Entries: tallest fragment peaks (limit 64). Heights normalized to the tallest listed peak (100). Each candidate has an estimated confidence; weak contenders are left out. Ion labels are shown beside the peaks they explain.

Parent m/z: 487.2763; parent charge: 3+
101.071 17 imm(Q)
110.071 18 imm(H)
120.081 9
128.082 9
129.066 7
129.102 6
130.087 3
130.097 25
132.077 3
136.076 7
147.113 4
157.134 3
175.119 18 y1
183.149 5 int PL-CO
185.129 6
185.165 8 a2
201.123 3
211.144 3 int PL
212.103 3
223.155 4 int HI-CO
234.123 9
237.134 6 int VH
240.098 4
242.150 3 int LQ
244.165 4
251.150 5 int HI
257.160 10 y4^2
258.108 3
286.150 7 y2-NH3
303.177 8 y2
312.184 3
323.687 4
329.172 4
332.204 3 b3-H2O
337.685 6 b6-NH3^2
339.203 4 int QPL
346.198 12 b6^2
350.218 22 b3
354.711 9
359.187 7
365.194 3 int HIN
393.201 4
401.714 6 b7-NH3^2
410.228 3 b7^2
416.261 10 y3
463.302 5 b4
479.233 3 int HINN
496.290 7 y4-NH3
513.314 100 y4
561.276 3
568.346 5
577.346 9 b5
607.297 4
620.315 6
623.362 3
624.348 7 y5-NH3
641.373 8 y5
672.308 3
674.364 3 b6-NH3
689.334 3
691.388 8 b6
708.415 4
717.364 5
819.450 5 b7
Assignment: IVHINNQQPLQR 0.95
PTMs: none; Mass error: +1.0 ppm; Matched intensity: 66%; Backbone bonds with an ion: 9 of 11; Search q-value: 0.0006; Precursor neutral mass: 1458.807 Da; Peptide ends: one end was not made by the enzyme

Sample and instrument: The sample was obtained from Drosophila melanogaster. enzyme=trypsin. The mass spectrometer used was Q Exactive, with HCD as the fragmentation method.